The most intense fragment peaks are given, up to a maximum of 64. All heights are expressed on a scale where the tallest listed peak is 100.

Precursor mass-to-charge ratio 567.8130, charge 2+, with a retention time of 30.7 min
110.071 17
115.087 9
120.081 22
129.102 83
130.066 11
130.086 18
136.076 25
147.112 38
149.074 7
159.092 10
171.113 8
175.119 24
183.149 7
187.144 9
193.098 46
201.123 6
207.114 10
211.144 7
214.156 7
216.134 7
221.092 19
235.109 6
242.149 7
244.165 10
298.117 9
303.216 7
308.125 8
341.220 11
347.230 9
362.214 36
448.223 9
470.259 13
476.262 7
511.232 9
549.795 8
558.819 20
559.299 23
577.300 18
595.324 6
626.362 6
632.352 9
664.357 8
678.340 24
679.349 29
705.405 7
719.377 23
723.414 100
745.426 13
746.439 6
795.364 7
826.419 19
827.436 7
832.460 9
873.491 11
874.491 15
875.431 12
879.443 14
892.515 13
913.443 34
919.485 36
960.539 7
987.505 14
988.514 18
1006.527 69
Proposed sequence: KSSLGWESLK
Probability: 0.99
Mods: none
Formula: C51H83N13O16
Calculated mass: 1133.6081 Da
Error: +3.0 ppm
Backbone bonds with an ion: 7 of 9
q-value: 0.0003
Species: Mus musculus
Observed mass: 1133.611 Da
Peak labels: 129.10 -> y1-H2O, 130.09 -> y1-NH3, 147.11 -> y1, 159.09 -> immonium W, 216.13 -> b2, 347.23 -> y3, 559.30 -> precursor-NH3++, 719.38 -> y6, 832.46 -> y7, 875.43 -> b8, 919.49 -> y8, 988.51 -> b9, 1006.53 -> y9

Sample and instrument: Sampled organism(s): Mus musculus. Sample conditions: material: primary myoblasts; genotype: floxed control (Tnf flox); time: 2 days differentiation; extract: nuclear protein fraction. The digest was prepared with trypsin. Measured on Orbitrap Exploris 480 (HCD).